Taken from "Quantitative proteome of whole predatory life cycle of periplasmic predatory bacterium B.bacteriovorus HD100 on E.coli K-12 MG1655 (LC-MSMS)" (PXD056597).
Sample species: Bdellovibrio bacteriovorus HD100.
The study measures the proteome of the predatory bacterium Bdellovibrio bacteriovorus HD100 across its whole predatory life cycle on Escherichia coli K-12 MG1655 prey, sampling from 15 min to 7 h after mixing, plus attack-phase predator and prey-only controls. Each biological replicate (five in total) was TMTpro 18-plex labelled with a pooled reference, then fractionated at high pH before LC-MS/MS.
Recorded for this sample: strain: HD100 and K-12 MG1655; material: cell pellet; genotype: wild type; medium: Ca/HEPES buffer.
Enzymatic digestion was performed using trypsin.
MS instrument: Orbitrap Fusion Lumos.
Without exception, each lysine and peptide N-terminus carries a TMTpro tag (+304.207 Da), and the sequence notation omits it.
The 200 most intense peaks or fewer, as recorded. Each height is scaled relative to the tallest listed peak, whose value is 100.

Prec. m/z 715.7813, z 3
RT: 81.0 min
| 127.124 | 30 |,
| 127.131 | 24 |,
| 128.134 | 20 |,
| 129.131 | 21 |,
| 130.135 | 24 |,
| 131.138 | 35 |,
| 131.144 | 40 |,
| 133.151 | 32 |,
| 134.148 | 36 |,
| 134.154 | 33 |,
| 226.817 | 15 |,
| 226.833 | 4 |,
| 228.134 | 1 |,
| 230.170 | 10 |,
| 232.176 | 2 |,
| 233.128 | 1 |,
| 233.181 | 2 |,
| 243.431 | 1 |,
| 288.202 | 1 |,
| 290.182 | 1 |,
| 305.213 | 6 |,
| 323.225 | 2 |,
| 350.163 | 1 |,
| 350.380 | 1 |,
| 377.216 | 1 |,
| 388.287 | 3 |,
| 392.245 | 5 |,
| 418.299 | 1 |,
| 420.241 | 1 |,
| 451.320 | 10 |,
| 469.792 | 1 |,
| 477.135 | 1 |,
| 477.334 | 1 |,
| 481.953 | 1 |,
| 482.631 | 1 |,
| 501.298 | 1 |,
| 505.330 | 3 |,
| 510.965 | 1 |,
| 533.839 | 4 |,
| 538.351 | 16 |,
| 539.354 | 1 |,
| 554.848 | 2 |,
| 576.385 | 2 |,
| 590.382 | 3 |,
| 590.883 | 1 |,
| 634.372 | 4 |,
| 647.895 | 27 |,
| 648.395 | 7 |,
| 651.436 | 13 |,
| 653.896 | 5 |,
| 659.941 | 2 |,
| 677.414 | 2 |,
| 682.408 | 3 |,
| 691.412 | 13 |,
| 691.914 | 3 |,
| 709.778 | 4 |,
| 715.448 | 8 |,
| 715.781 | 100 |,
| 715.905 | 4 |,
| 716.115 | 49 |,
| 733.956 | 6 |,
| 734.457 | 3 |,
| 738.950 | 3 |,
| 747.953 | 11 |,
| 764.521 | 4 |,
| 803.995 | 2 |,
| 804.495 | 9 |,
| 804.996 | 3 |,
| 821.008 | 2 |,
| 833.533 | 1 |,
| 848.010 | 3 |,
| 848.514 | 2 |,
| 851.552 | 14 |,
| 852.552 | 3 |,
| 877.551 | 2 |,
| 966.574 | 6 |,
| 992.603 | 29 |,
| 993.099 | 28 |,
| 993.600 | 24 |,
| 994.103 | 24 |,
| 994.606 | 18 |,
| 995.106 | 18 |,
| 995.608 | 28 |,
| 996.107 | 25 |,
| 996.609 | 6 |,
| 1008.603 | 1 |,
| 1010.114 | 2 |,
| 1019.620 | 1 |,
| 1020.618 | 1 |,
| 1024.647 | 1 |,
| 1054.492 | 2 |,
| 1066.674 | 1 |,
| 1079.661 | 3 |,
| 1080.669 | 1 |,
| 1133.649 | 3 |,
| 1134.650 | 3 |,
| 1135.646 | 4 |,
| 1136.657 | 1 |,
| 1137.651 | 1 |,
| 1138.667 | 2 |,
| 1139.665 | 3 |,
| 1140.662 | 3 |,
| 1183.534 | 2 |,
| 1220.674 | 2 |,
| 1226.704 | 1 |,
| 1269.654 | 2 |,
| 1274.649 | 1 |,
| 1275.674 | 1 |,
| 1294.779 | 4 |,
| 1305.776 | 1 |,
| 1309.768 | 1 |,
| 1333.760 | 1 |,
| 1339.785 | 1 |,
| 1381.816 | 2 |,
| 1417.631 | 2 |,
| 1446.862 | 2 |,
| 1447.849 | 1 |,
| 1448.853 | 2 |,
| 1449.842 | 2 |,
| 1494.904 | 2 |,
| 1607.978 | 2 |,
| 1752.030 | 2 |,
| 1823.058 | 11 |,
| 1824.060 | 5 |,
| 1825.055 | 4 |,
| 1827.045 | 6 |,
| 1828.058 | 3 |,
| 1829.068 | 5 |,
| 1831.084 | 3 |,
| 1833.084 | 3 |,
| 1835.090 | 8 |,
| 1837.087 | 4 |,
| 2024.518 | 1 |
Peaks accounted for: [(451.32, "y(1)"), (538.35, "y(2)"), (651.44, "y(3)"), (764.52, "y(4)"), (851.55, "y(5)"), (966.57, "y(6)"), (1079.66, "y(7)"), (821.01, "y(9)^2"), (877.55, "y(10)^2"), (392.25, "b(1)"), (505.33, "b(2)"), (634.37, "b(3)"), (1066.67, "b(4)"), (533.84, "b(4)^2"), (590.38, "b(5)^2"), (1294.78, "b(6)"), (647.90, "b(6)^2"), (1381.82, "b(7)"), (691.41, "b(7)^2"), (1494.90, "b(8)"), (747.95, "b(8)^2"), (1607.98, "b(9)"), (804.50, "b(9)^2"), (848.01, "b(10)^2"), (833.53, "y(5)-18"), (682.41, "b(7)-18^2"), (738.95, "b(8)-18^2"), (477.33, "a(2)"), (709.78, "precursor-18^3"), (715.78, "precursor^3"), (305.21, "intact tag"), (127.12, "reporter ion"), (127.13, "reporter ion"), (128.13, "reporter ion"), (129.13, "reporter ion"), (130.14, "reporter ion"), (131.14, "reporter ion"), (131.14, "reporter ion"), (133.15, "reporter ion"), (134.15, "reporter ion"), (134.15, "reporter ion"), (539.35, "y(2) 13C"), (590.88, "b(5)^2 13C"), (648.40, "b(6)^2 13C"), (691.91, "b(7)^2 13C"), (716.12, "precursor^3 13C"), (805.00, "b(9)^2 13C"), (848.51, "b(10)^2 13C"), (852.55, "y(5) 13C"), (1080.67, "y(7) 13C")]
Best match: SIEKLDSILSK [secure, 99%]
PTMs: only the fixed ones; Molecular formula: C78[13C]21H172N16[15N]6O28; Theoretical neutral mass: 2144.3238 Da; Precursor mass error: -0.8 ppm; Explained intensity: 62%; Cleavages seen: 10 of 10; From protein: ABC transporter substrate binding protein (Bd3413, Q6MHX1); Protein's organism: Bdellovibrio bacteriovorus; Measured neutral mass: 2144.322 Da